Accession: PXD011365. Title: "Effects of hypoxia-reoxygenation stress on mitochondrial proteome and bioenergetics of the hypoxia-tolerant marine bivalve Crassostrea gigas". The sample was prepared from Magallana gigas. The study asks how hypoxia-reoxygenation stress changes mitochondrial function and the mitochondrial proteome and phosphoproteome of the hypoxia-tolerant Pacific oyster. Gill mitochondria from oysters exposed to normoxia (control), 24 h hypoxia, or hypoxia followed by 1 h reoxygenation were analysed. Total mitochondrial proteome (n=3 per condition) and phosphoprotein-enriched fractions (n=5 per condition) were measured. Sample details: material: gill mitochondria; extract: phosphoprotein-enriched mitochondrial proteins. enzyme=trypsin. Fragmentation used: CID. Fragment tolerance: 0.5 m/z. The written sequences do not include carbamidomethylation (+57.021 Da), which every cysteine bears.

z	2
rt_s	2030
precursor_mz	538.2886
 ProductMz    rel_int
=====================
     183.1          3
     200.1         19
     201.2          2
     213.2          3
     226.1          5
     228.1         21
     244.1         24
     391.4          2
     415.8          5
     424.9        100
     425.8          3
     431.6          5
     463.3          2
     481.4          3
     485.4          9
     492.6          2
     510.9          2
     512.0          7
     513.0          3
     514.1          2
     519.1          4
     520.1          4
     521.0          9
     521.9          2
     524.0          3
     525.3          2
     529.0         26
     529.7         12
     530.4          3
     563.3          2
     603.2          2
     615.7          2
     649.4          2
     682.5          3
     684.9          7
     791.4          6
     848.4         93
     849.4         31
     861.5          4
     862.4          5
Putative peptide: NLPTSTSVTR - probable, 85%; else something else - outside chance, 15%
Mods: none; Chemical formula: C44H78N14O17; Calculated mass: 1074.5669 Da; Mass error: -4.0 ppm; Protein: Villin-1 (CGI_10025594, K1RGK4); Residues: 325-334; Species: Magallana gigas; Neutral mass: 1074.563 Da
Assignments: 200.1 a2+, 228.1 b2+, 424.9 y8++, 481.4 y9++, 485.4 a5+, 529.0 parent-H2O++, 848.4 y8+, 849.4 y8+ isotope